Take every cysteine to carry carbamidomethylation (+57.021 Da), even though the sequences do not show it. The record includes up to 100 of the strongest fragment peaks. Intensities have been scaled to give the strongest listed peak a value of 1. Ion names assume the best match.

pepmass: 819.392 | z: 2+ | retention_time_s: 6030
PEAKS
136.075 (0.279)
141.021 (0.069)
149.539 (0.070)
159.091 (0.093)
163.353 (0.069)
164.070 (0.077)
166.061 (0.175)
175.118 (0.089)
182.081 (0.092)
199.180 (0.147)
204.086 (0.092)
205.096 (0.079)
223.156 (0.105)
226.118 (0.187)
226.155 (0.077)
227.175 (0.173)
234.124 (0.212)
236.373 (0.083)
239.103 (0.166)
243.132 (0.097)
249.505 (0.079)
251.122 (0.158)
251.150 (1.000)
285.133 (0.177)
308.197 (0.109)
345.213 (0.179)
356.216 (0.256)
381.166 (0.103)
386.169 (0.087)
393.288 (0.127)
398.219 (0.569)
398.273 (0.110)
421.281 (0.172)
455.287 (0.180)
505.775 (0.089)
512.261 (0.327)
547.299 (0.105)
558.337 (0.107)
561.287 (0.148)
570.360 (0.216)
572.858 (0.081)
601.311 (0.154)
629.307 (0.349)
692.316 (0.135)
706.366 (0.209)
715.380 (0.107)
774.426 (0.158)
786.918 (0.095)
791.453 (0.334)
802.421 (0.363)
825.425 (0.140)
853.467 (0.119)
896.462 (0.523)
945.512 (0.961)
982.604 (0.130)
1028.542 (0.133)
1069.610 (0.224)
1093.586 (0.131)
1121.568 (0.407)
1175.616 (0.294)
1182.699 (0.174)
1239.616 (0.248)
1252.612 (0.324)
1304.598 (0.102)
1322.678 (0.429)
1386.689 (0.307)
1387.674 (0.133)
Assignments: imm. Y = 136.075; y(1)-18 = 164.070; y(1) = 182.081; y(2) = 239.103; y(3) = 386.169; b(11)^2 = 561.287; a(6) = 601.311; b(6) = 629.307; b(8) = 825.425; b(9) = 896.462; b(11) = 1121.568; b(12) = 1252.612; y(12) = 1304.598
Peptide call: YGLSAHPVAPQMFGY
Match confidence: 0.99
Competing matches: nothing close
Modifications: none
Elemental formula: C77H108N18O20S
Theoretical neutral mass: 1636.7708 Da
Backbone bonds with an ion: 8 of 14
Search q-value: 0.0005
From protein: Sterol carrier protein 2 (SCP2, P22307)
Position in protein: 151-165
Taxon: Homo sapiens
Neutral mass: 1636.769 Da
Specificity: one end was not made by the enzyme

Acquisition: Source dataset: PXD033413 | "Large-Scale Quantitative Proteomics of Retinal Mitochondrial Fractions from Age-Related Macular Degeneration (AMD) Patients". The biological material was derived from Homo sapiens. Sample conditions: material: retinal pigment epithelium, organelle-enriched fraction; clinical group: early AMD (Minnesota Grading System stage 2). Peptides were generated by digestion with trypsin. Acquired on Orbitrap Fusion Lumos.